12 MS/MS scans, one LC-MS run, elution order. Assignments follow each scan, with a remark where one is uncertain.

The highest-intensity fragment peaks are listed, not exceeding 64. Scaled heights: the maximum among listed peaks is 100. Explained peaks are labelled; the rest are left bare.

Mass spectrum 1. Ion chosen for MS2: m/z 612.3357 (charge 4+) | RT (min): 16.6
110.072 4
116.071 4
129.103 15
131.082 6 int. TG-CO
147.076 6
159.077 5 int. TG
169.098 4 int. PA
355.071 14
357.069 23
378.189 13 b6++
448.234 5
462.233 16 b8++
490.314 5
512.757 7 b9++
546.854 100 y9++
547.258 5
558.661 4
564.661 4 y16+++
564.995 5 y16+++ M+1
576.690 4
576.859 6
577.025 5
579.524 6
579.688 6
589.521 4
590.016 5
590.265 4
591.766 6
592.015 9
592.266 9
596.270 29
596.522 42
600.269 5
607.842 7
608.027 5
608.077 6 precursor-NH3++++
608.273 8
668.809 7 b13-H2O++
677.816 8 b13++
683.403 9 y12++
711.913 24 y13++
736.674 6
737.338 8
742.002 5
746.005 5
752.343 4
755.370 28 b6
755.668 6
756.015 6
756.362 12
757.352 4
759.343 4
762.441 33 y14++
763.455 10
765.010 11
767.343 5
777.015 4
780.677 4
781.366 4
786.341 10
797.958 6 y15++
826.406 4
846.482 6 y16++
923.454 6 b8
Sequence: RPKEEDPATGTGDPPRKKPTRL (probable)

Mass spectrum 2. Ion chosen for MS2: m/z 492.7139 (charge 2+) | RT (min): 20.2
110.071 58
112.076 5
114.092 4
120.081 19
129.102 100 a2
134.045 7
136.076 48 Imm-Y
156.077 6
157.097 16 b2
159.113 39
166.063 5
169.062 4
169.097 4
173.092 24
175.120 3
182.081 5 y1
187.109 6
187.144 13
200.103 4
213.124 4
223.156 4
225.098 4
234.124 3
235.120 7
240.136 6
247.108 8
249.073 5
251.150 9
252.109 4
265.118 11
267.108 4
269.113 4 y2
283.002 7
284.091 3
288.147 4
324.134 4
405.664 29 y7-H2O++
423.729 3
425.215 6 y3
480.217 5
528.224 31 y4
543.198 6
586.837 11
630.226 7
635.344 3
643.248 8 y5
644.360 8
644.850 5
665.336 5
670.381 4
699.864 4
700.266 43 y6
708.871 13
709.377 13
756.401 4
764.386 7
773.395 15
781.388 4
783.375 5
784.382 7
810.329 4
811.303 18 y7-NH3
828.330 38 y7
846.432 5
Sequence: GVQGDCRSY (confident)

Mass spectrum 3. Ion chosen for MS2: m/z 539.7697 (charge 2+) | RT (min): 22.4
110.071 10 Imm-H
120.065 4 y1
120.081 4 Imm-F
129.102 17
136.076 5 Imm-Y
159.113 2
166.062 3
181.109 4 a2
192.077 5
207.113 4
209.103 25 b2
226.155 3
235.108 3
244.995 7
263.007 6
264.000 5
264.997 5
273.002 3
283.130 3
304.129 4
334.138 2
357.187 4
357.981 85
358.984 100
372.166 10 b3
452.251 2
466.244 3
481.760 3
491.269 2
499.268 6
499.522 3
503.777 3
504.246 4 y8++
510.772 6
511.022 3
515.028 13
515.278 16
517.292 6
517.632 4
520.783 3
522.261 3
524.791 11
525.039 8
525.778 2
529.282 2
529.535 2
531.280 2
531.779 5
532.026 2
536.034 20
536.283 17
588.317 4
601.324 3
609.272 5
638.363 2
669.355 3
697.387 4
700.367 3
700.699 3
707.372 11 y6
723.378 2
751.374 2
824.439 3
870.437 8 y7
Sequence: AHYPKQSFT (probable)

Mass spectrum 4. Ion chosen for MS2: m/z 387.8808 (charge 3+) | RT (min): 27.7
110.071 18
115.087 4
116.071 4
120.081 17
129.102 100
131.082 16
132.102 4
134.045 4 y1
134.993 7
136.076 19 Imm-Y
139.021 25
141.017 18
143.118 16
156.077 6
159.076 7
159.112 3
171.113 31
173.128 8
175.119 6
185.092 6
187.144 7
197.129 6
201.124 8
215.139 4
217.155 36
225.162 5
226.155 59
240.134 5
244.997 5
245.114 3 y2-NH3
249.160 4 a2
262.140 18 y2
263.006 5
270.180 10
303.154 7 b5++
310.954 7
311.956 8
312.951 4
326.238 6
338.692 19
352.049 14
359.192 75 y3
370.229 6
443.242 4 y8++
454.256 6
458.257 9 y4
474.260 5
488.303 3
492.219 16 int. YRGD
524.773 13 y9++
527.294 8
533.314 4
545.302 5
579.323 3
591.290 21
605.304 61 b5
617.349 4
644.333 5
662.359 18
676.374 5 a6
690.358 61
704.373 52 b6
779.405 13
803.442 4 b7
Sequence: LYRGDVVPKD (confident)

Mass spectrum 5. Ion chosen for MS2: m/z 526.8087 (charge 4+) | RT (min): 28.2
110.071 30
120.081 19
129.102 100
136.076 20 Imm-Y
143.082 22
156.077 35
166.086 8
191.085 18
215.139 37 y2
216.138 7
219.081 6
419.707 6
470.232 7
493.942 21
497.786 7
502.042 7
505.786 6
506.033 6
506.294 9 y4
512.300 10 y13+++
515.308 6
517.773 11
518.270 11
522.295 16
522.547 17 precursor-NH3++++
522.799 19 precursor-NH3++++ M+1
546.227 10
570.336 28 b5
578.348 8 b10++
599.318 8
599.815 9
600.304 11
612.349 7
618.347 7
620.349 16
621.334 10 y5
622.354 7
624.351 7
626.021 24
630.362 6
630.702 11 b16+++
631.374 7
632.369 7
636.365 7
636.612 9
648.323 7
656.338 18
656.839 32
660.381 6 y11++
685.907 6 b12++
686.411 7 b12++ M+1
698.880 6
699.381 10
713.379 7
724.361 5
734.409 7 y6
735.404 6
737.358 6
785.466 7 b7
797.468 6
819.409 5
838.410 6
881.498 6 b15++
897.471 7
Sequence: RKVADSKKLESKLDYKPV (probable)

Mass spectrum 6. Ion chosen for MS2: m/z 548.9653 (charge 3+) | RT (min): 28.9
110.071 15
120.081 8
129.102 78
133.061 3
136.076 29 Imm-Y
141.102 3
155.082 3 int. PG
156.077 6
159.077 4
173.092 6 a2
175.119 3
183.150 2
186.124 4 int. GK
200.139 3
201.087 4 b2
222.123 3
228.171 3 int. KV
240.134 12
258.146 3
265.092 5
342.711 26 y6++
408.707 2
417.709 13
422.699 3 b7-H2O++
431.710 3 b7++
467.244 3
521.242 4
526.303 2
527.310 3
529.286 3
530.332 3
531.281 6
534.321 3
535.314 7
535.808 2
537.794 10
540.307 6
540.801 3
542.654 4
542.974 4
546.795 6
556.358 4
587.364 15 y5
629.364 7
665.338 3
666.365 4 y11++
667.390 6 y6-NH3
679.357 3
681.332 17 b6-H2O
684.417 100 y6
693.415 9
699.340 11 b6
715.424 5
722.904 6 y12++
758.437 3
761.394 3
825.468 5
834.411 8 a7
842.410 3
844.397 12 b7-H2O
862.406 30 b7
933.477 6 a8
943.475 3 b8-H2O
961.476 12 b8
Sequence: EAIDRNYVPGKVRQ (confident)

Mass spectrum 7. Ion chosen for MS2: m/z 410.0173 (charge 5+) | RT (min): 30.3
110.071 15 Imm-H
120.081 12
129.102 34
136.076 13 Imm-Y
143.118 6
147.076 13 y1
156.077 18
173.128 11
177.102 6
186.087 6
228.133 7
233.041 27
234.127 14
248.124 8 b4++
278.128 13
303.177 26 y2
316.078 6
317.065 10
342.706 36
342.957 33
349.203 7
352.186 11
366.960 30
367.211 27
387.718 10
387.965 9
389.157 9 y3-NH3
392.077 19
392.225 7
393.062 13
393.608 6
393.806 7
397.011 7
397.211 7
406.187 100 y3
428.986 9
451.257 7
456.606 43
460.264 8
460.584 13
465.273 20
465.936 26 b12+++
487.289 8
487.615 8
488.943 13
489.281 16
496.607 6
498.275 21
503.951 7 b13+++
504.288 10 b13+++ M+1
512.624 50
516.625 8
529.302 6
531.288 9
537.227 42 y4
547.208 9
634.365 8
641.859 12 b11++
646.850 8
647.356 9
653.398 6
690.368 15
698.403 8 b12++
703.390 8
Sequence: SNRHGLIRKYGLNMCRQ (probable)

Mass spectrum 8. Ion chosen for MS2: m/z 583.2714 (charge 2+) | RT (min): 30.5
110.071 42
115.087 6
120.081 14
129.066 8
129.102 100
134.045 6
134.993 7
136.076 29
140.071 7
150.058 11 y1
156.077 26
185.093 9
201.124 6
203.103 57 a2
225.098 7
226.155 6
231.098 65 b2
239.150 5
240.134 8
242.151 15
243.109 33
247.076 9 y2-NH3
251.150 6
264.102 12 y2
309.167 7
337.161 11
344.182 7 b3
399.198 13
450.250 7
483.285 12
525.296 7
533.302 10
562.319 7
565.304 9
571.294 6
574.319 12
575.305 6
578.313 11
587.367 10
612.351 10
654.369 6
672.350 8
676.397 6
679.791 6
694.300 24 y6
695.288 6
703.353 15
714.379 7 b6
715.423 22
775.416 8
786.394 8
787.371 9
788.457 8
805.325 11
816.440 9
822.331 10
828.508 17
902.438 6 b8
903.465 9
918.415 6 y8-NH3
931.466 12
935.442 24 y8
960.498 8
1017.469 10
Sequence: TELQKNGMNM (confident)

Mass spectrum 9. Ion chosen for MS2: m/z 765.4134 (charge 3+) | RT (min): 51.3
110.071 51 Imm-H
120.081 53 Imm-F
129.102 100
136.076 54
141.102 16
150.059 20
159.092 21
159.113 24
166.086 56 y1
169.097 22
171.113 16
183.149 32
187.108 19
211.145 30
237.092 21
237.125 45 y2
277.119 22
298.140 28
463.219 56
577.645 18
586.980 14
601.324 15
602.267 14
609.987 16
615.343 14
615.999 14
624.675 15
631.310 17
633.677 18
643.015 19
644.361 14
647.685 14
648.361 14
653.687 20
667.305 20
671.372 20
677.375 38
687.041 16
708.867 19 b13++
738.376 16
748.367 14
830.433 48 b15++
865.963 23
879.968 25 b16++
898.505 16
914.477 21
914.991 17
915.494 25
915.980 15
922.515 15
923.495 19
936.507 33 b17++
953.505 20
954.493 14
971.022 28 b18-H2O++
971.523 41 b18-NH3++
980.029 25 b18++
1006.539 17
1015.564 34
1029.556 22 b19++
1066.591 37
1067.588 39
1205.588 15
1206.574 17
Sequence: TTGTTTRRFVGHTKDVLSVAF (probable)
Likely co-fragmented peptide: LPLSSGKSQPAPAEF (2+, m/z 764.90): 211.145 is b2 | 463.219 is y4 | 631.310 is y6 | 898.505 is b9 | 1066.591 is b11 | 1205.588 is y12

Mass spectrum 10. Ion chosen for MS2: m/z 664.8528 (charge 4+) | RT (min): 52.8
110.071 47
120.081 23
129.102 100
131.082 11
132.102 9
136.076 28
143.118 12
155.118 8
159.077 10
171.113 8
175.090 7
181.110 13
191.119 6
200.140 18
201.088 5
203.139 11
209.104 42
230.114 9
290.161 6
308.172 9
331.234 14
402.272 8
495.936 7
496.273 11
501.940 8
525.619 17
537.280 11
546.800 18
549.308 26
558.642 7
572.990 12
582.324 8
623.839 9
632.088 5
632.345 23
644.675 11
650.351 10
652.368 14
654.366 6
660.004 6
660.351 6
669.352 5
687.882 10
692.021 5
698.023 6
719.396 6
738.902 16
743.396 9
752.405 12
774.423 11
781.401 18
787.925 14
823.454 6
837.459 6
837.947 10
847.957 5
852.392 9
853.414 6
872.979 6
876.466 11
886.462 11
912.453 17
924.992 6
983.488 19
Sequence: not identified

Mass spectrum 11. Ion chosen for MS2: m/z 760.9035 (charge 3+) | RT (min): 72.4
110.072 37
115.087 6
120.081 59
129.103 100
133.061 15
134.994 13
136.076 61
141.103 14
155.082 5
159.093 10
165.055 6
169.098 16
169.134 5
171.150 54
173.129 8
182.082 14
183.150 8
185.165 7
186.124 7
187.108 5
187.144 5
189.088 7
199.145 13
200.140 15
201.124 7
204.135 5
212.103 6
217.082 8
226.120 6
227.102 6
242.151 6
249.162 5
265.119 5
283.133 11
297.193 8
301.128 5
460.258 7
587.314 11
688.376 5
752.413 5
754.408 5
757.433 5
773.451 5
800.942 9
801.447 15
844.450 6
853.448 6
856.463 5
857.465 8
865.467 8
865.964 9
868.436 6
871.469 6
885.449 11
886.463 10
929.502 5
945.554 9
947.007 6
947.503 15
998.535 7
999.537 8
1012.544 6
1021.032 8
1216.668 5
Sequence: unknown

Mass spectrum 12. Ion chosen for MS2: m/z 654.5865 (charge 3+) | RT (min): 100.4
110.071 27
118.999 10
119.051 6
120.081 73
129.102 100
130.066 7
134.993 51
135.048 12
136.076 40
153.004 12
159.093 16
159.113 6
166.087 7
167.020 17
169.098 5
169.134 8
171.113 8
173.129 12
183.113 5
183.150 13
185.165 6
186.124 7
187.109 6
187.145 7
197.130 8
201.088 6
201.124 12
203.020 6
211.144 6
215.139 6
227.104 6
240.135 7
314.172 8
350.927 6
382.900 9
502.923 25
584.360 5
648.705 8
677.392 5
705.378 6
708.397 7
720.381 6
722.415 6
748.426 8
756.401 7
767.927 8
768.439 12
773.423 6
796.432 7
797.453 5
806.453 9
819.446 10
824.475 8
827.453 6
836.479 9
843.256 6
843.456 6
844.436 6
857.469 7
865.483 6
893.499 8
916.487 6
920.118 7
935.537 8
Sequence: no reliable match

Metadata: Species listed for the study: Escherichia coli and Homo sapiens. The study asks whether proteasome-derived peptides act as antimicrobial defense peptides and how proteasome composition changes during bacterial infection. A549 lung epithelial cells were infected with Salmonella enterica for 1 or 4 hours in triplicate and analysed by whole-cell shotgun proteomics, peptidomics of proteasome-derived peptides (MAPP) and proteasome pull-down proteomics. Recorded for this sample: strain: A549; material: cells. Enzyme: none (no digestion step). Setup: Orbitrap Exploris 480, HCD.